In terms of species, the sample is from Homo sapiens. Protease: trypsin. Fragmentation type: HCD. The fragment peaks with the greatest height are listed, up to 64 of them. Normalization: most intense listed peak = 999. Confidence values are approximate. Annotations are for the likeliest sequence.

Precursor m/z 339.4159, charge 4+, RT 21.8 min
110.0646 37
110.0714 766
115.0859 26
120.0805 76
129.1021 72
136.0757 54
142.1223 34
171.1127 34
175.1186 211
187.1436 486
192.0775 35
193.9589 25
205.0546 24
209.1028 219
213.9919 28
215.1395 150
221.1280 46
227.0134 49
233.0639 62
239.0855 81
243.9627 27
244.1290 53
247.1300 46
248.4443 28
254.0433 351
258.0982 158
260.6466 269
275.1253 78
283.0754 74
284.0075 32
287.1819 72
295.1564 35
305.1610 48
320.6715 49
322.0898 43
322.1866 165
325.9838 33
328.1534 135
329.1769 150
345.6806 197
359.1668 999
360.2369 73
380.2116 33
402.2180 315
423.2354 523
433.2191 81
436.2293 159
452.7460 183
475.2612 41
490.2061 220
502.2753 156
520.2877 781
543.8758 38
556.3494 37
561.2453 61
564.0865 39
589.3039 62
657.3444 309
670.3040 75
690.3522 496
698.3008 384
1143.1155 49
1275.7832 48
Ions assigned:
ion	m/z
b3	359.1668
y4	520.2877
imm H	110.0714
y3	423.2354
b6	698.3008
y5	657.3444
y4^2	260.6466
b4	490.2061
int. AH	209.1028
y1	175.1186
y2	322.1866
y4-18	502.2753
y5^2	329.1769
y7^2	433.2191
int. HH	275.1253
imm F	120.0805
a6	670.3040
b5	561.2453
y2-17	305.1610
int. HH-28	247.1300
Top hit: RSDMAHHPTFR
Assignment confidence: almost certain, 99%
Next best: none
Modified residues: none; Theoretical neutral mass: 1353.6360 Da; Intensity explained: 58%; Source protein: Lethal(3)malignant brain tumor-like protein 2 (L3MBTL2, Q969R5); Position in protein: 394-404; Precursor neutral mass: 1353.634 Da